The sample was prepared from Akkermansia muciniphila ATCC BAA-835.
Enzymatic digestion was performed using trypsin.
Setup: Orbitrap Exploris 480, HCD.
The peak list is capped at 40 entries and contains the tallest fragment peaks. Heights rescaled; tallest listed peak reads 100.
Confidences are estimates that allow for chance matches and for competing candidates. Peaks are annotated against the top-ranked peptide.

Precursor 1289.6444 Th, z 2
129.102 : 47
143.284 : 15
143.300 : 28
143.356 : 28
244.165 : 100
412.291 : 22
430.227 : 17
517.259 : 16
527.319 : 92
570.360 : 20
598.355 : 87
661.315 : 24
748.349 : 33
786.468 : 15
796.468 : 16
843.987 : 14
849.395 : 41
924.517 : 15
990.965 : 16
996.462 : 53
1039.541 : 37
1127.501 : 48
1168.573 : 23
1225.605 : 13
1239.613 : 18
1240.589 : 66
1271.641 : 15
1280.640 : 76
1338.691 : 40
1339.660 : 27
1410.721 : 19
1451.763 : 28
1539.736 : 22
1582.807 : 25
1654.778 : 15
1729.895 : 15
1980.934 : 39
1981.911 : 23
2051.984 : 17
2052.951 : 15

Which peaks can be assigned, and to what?
y1-18: 129.102
y2: 244.165
b4: 412.291
y4: 430.227
y5: 517.259
b5: 527.319
a6: 570.360
b6: 598.355
y7: 661.315
y8: 748.349
b8: 796.468
y9: 849.395
b10: 924.517
y20^2: 990.965
y10: 996.462
b11: 1039.541
y11: 1127.501
b12: 1168.573
y25^2: 1225.605
b13: 1239.613
y12: 1240.589
prec-18^2: 1280.640
b14: 1338.691
y13: 1339.660
b15: 1451.763
y15: 1539.736
b16: 1582.807
y16: 1654.778
b17: 1729.895
y20: 1980.934
y21: 2051.984

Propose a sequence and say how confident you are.
1. KLGLDAPTGADEAVLMFTSGSSGEPK [0.99]

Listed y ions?
y2, y4, y5, y7, y8, y9, y10, y11, y12, y13, y15, y16, y20, y21 and y25.